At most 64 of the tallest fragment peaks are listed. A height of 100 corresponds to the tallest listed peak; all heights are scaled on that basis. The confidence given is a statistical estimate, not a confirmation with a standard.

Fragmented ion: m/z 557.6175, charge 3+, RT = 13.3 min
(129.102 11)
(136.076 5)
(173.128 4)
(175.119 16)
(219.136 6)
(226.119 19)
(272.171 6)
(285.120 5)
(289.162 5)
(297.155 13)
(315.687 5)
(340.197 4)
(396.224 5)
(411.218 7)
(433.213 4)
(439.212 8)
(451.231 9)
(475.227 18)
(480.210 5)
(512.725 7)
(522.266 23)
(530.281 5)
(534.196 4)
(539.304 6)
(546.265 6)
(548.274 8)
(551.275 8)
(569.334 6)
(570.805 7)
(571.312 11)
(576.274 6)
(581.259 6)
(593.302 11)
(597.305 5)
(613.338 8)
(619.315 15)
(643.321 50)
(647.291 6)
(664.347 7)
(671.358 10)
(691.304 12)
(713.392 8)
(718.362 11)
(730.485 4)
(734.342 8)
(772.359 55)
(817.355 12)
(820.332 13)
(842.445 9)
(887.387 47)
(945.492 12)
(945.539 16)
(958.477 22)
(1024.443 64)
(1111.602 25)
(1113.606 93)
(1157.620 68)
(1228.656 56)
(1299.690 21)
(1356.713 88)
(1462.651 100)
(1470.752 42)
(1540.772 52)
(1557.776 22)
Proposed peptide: [Acetyl]-ASNGAAPDRWSNVKR
Probability: 0.99
Mods: acetylation on the N-terminus
Calculated mass: 1669.8285 Da
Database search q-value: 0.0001
Precursor neutral mass: 1669.831 Da
Peak assignments: y1 at 175.12, int. GAAP at 297.16, y9-NH3^2+ at 570.81, y7 at 945.54, y9 at 1157.62, y10 at 1228.66, y11 at 1299.69, y12 at 1356.71, y13 at 1470.75, y14-NH3 at 1540.77, y14 at 1557.78

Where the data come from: The sample originates from Chlamydomonas reinhardtii. Conditions of this sample: material: cells, membrane-enriched pellet; treatment: control (UV-B blocked); time: 16 h; medium: High Salt Medium. Protein digestion was performed with trypsin. Which instrument? Q Exactive HF.